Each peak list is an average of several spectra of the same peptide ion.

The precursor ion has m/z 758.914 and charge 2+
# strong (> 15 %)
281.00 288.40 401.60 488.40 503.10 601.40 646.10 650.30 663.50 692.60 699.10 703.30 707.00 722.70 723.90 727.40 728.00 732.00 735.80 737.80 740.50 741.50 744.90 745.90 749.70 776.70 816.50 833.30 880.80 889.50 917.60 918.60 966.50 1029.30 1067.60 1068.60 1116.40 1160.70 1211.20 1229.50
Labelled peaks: 288.40 (y2), 488.40 (y4), 601.40 (y5), 749.70 (precursor-H2O²⁺), 816.50 (y7), 917.60 (y8), 918.60 (y8 13C), 1116.40 (b10), 1229.50 (b11)
Rank 1: DIEEITSQLSILR (confidence 0.99)
Explained intensity: 26% | Bond coverage: 6 of 12 | Protein match: E3 ubiquitin-protein ligase pep5 (vps11, Q9P6N4) | Organism: Schizosaccharomyces pombe | Residues the ladder does not order: D1-I5, S7-Q8, L12-R13

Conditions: This sample is of Schizosaccharomyces pombe origin. Spectra were acquired by CID fragmentation. Low-resolution MS/MS; allow 0.5 m/z on fragment masses.